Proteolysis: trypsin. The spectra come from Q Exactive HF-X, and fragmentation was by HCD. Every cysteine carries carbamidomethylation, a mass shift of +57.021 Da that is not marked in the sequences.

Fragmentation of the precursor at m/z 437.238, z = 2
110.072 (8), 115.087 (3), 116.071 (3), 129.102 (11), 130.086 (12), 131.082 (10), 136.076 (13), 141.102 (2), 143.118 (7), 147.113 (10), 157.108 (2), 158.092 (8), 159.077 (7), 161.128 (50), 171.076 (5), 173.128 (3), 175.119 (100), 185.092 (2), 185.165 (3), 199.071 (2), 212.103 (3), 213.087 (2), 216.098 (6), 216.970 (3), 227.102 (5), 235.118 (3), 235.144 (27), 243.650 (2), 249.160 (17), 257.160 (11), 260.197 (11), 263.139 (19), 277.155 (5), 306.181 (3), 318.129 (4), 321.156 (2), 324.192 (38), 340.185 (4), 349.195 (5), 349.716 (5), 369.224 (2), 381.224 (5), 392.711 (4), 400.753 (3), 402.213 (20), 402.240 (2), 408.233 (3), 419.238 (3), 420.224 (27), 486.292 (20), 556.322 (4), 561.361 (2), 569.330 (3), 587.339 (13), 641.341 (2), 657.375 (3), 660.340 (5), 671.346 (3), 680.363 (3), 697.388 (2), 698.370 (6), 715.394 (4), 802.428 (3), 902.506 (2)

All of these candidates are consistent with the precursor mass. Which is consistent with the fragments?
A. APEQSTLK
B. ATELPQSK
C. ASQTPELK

C, that is, ASQTPELK.

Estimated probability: 99%
Annotation:
y1-H2O	129.102
y1-NH3	130.086
a2	131.082
y1	147.113
b2	159.077
y4^2	243.650
y2	260.197
y6-H2O^2	349.195
y7-H2O^2	392.711
y4	486.292
y5-H2O	569.330
y5	587.339
y6-H2O	697.388
y6-NH3	698.370
y6	715.394
y7	802.428